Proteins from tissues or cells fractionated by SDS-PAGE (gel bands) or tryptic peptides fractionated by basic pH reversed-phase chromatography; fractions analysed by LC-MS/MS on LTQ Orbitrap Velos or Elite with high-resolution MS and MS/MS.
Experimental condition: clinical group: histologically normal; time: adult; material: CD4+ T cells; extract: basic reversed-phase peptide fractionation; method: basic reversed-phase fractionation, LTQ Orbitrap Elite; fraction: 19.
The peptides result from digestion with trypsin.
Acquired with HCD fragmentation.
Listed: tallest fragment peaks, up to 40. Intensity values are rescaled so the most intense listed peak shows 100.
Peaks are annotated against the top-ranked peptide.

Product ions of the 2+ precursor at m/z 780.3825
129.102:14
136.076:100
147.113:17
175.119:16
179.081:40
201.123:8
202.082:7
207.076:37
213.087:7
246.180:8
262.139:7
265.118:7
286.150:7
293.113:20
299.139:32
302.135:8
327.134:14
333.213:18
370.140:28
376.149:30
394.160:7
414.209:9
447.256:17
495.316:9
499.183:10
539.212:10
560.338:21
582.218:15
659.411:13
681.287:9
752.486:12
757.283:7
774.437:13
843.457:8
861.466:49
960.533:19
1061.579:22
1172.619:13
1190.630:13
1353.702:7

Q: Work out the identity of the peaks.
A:
y1-H2O 129.102
imm(Y) 136.076
y1 147.113
a1 179.081
int. TV 201.123
int. NS 202.082
b1 207.076
y2 246.180
int. YE-CO 265.118
int. YE 293.113
int. VSD 302.135
y3 333.213
b2 370.140
int. YET-H2O 376.149
int. YET 394.160
y4 447.256
b3 499.183
y5 560.338
b4-H2O 582.218
y6 659.411
b5-H2O 681.287
y7 774.437
y8-H2O 843.457
y8 861.466
y9 960.533
y10 1061.579
y11-H2O 1172.619
y11 1190.630
y12 1353.702

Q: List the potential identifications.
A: (carb)-YYETVSDVLNSVK (0.99)

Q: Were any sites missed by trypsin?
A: Missed cleavages: none.

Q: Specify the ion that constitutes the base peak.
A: m/z 136.076 is imm(Y): the immonium ion of tyrosine.

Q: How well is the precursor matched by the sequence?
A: theoretical_mz=780.3830; error=-0.7 ppm.

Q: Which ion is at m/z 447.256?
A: m/z 447.256: y4, the last 4 residues (NSVK), charge 1+.